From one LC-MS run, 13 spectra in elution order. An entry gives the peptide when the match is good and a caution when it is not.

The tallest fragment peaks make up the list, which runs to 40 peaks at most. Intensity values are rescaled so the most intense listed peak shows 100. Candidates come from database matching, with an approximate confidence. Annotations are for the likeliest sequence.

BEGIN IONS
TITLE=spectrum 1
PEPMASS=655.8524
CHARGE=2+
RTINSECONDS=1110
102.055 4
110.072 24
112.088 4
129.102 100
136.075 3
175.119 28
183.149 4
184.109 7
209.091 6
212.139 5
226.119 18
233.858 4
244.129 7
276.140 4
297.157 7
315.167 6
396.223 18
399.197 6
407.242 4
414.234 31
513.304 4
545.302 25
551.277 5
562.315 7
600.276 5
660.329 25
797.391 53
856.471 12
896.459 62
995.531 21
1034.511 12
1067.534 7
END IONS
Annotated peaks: imm E at 102.055, imm H at 110.072, imm R-NH3 at 112.088, y1 at 175.119, internal DK at 244.129, b3-H2O at 297.157, b3 at 315.167, b4-H2O at 396.223, y6++ at 399.197, b4 at 414.234, b5 at 513.304, y4 at 545.302, y9++ at 562.315, y5 at 660.329, y6 at 797.391, y7 at 896.459, y8 at 995.531
Peptide: ADKVVHDLQER selected as M+1
Probability: 99%

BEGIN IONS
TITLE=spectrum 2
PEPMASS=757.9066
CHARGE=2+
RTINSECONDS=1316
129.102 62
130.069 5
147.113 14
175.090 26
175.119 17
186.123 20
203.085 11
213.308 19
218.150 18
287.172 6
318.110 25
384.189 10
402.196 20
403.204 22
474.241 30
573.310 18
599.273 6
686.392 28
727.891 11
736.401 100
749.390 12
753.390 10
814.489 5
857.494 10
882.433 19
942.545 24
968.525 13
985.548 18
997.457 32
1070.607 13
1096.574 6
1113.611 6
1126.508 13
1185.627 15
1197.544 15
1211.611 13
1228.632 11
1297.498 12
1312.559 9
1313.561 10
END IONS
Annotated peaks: y1 at 175.119, b3 at 287.172, b4-H2O at 384.189, b4 at 402.196, y4 at 403.204, y5 at 474.241, y6 at 573.310, y7 at 686.392, precursor-NH3++ at 749.390, y8 at 857.494, y10-NH3 at 968.525, y10 at 985.548, y11-NH3 at 1096.574, y11 at 1113.611, y12-NH3 at 1211.611, y12 at 1228.632
Peptide: TGKDQGAK(carb)LVAGGNR
Probability: 80%

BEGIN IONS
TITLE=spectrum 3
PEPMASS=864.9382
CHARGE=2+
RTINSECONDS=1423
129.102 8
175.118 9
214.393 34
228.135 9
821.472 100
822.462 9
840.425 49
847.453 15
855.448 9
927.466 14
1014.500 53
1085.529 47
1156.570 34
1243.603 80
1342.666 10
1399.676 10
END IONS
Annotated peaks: y1 at 175.118, b2 at 228.135, y7 at 840.425, precursor-H2O++ at 855.448, y8 at 927.466, y9 at 1014.500, y10 at 1085.529, y11 at 1156.570, y12 at 1243.603, y13 at 1342.666, y14 at 1399.676
Peptide: LNTGVSAASSPTTQHTR selected as M+1
Probability: 99%

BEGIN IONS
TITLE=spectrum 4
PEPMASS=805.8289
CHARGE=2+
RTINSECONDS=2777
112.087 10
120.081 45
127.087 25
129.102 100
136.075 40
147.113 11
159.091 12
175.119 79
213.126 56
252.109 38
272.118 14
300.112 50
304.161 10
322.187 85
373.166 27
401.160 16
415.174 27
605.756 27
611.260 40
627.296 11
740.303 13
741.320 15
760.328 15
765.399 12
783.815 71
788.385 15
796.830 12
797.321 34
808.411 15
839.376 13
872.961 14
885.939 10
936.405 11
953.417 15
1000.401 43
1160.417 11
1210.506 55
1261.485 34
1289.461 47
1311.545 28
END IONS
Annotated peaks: imm R-NH3 at 112.087, imm F at 120.081, y1 at 175.119, a2 at 272.118, b2 at 300.112, y2 at 322.187, a3 at 373.166, b3 at 401.160, y9++ at 605.756, y4 at 611.260, y5 at 740.303, precursor-H2O++ at 796.830, precursor-NH3++ at 797.321, y6 at 839.376, y7 at 953.417, b8 at 1000.401, b9 at 1160.417, y9 at 1210.506, b10 at 1289.461, y10 at 1311.545
Peptide: C(pyrocam)RTPC(cam)NVEC(cam)EFR
Probability: 75%

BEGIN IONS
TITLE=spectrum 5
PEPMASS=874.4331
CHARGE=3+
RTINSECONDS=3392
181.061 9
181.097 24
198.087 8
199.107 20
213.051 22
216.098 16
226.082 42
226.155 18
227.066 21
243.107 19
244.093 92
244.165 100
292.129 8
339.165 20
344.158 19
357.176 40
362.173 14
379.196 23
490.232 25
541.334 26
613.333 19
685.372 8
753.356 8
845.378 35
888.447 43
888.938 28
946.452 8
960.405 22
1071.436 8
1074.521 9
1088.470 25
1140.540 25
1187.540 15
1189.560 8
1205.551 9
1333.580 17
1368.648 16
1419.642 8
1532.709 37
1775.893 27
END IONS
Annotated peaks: internal PT-H2O at 181.097, internal PT at 199.107, a2 at 216.098, b2-H2O at 226.082, y2-H2O at 226.155, b2-NH3 at 227.066, b2 at 244.093, y2 at 244.165, internal YQ at 292.129, b3-H2O at 339.165, internal PTY-H2O at 344.158, b3 at 357.176, internal PTY at 362.173, internal PTYQ at 490.232, y16++ at 888.447, b21++ at 1189.560, y16 at 1775.893
Peptide: QDIPTYQPGTYQETDKN(deam)GNLLPK
Probability: 35%
Alternative assignments: QDIPTYQPGTYQETDKNGN(deam)LLPK - 10%

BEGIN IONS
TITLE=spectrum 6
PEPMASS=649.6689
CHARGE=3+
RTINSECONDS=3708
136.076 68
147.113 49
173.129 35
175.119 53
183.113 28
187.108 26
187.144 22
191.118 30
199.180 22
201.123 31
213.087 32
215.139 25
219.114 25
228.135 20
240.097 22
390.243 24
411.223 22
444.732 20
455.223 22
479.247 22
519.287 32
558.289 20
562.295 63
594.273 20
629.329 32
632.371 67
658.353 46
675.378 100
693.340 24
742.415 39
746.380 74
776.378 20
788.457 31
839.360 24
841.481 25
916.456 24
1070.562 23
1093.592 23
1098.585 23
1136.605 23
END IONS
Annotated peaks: y1 at 175.119, internal PDGGK at 455.223, y4 at 562.295, y5-NH3 at 658.353, y5 at 675.378, y6 at 788.457, y9 at 1136.605
Peptide: GGEPDGGKISNFLLEK(carb)SR
Probability: 30%

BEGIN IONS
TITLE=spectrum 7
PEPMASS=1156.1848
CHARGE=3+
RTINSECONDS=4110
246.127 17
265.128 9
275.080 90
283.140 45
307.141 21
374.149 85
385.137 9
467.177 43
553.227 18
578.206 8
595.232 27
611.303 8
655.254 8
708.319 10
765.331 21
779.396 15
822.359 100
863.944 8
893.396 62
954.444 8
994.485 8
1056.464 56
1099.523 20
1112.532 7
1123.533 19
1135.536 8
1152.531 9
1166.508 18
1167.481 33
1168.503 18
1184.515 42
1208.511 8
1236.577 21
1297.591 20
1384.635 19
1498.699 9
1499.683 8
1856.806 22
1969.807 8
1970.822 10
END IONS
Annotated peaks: b2 at 275.080, y2 at 307.141, b3 at 374.149, internal PDGD at 385.137, y3 at 467.177, internal PAPDGD at 553.227, y4-NH3 at 578.206, y4 at 595.232, internal PDGDLL at 611.303, y5 at 708.319, y6 at 765.331, y7 at 822.359, y8 at 893.396, y9 at 1056.464, b11 at 1152.531, y10-NH3 at 1167.481, y10 at 1184.515, y11 at 1297.591, y12 at 1384.635, y16 at 1856.806, y17 at 1970.822
Peptide: NC(cam)VPAPDGDLLSQQNPTC(cam)NSIQYAGGLQC(cam)C(cam)K selected as M+1
Probability: 95%

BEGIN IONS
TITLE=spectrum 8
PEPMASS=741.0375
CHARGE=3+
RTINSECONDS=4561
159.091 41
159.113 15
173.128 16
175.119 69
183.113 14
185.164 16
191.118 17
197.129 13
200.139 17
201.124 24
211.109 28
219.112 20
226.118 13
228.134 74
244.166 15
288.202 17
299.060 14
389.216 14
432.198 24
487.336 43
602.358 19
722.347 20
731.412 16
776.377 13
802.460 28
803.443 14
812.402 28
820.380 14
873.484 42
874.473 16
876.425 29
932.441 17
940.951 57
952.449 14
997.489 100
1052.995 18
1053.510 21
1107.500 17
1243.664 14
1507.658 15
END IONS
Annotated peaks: y1 at 175.119, a2 at 200.139, b2-NH3 at 211.109, b2 at 228.134, y4++ at 244.166, y2 at 288.202, y4 at 487.336, y5 at 602.358, y6 at 731.412, y8 at 873.484, y15++ at 876.425, y16-NH3++ at 932.441, y16++ at 940.951, y17++ at 997.489, y18-NH3++ at 1052.995, b9 at 1107.500, y11 at 1243.664
Peptide: VQIEELEDELQAAEDAKLR plus a sodium ion in place of a proton (+21.982 Da), site not determined
Probability: 90%

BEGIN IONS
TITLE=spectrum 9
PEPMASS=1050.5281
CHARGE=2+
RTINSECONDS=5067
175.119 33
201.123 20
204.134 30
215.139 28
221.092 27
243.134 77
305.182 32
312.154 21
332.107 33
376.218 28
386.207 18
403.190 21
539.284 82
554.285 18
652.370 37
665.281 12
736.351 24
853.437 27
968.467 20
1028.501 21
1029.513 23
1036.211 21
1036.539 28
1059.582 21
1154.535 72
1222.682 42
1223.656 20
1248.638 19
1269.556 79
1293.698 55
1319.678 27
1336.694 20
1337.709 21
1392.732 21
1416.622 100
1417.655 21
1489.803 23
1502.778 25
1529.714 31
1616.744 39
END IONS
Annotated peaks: -
Peptide: none found

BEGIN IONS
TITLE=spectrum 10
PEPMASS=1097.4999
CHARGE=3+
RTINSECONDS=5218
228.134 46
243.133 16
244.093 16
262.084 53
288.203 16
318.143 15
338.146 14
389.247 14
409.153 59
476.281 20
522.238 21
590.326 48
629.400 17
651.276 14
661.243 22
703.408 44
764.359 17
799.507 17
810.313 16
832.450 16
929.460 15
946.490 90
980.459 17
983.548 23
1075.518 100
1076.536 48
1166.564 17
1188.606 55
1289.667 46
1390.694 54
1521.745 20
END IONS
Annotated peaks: internal LN at 228.134, internal IE at 243.133, internal DQ at 244.093, b2 at 262.084, y2 at 288.203, y3 at 389.247, b3 at 409.153, y4 at 476.281, b4 at 522.238, y5 at 590.326, b5 at 651.276, internal PSMTED at 661.243, y6 at 703.408, b6 at 764.359, y7 at 832.450, y8-NH3 at 929.460, y8 at 946.490, y9 at 1075.518, y10 at 1188.606, y11 at 1289.667, y12 at 1390.694, y13 at 1521.745
Peptide: TC(cam)FIELDTPSMTEDQMTTLENELNSTIR selected as M+1
Probability: 85%
Alternative assignments: TC(cam)FIELDTPSMTEDQ(deam)MTTLENELNSTIR - 10%

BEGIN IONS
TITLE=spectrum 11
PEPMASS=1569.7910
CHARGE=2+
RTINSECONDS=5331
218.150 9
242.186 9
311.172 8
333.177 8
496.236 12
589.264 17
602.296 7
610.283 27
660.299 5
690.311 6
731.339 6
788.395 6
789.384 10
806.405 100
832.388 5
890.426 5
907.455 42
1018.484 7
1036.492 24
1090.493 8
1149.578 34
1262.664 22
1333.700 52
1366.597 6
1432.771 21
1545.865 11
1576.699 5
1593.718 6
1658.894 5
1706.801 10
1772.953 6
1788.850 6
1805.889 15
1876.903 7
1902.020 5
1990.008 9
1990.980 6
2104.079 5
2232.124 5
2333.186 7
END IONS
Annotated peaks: y2 at 218.150, internal LK at 242.186, internal PVN at 311.172, y3 at 333.177, y4 at 496.236, internal PVNYD at 589.264, b5 at 602.296, y5 at 610.283, internal PVNYDA at 660.299, b6 at 731.339, y7-H2O at 788.395, y7-NH3 at 789.384, y7 at 806.405, b7 at 832.388, y8-NH3 at 890.426, y8 at 907.455, y9-H2O at 1018.484, y9 at 1036.492, b10 at 1090.493, y10 at 1149.578, y11 at 1262.664, y12 at 1333.700, b12 at 1366.597, y13 at 1432.771, y14 at 1545.865, b14-NH3 at 1576.699, b14 at 1593.718, b15 at 1706.801, b16-NH3 at 1788.850, b16 at 1805.889, b17 at 1876.903, y17 at 1902.020, b18 at 1990.008, b20 at 2232.124, b21 at 2333.186
Peptide: AELKC(cam)ETSGNFENLLVALLETPVNYDAK
Probability: 75%

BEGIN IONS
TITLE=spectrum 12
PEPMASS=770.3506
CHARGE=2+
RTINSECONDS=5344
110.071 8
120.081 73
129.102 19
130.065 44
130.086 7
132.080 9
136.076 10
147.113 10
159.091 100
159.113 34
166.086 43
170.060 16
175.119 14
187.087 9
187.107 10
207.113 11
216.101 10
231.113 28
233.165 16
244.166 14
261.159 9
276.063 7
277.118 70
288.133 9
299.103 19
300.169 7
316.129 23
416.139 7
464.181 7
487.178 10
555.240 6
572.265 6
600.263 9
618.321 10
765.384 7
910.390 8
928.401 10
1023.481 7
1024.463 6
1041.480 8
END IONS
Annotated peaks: imm F at 120.081, imm W at 159.091, y1 at 166.086, a3 at 216.101, y2-H2O at 277.118, internal WE-CO at 288.133, internal LW at 300.169, internal WE at 316.129, internal N(deam)GNE at 416.139, b5 at 487.178, a6 at 572.265, b6 at 600.263, b10-H2O at 928.401, b11-H2O at 1041.480
Peptide: AN(deam)GNEIGSTTLWEF
Probability: 50%
Alternative assignments: ANGN(deam)EIGSTTLWEF - 5%

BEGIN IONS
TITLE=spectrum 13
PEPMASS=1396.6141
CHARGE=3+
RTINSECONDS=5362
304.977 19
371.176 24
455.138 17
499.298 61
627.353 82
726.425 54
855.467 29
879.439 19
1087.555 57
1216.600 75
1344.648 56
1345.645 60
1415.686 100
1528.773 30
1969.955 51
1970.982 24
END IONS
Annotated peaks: internal C(cam)PL at 371.176, internal M(ox)FC(cam) at 455.138, y4 at 499.298, y5 at 627.353, y6 at 726.425, y7 at 855.467, y9 at 1087.555, y10 at 1216.600, y11 at 1344.648, y11 isotope at 1345.645, y12 at 1415.686, y13 at 1528.773, y17 at 1969.955
Peptide: EQN(deam)GIDGTAC(cam)NDC(cam)LTIM(ox)FC(cam)PLC(cam)ALAQETMEVQNIPR selected as M+1
Probability: 70%
Alternative assignments: EQNGIDGTAC(cam)N(deam)DC(cam)LTIM(ox)FC(cam)PLC(cam)ALAQETMEVQNIPR selected as M+1 - 15%

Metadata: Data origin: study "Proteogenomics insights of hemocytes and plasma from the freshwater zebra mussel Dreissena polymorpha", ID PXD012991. Organism(s): Dreissena polymorpha. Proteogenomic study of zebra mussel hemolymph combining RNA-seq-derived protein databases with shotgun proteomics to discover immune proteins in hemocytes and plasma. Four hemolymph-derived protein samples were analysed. The proteins had been digested by trypsin. For these measurements the instrument was Q Exactive.